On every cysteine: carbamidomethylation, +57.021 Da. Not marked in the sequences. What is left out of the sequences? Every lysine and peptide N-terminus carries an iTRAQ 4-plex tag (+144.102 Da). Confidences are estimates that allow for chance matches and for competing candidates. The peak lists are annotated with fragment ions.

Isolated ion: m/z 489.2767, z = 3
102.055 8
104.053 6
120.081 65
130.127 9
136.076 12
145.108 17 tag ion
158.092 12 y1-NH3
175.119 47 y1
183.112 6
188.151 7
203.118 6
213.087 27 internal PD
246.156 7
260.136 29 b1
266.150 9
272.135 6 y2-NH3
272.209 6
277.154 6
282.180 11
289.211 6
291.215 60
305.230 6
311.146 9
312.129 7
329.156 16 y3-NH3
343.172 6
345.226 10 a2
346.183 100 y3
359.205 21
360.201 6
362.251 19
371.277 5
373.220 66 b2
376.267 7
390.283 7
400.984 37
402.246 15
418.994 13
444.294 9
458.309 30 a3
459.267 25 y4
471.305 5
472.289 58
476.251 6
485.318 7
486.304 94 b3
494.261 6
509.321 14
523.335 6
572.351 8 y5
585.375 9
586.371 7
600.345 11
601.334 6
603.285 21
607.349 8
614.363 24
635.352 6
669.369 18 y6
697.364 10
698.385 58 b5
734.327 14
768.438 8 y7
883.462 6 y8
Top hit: DLLPDVN[Ammonia-loss]IIGNR, 75%; anything else, 25%
Neutral mass: 1464.808 Da

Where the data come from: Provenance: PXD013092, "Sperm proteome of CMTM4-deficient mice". The material is from Mus musculus. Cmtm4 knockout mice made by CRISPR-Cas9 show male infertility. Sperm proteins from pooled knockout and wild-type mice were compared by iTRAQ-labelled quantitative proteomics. Conditions of this sample: material: sperm; itraq mix: Cmtm4 knockout and wild type. Proteins were proteolysed with trypsin. The mass spectrometer used for acquisition was Q Exactive.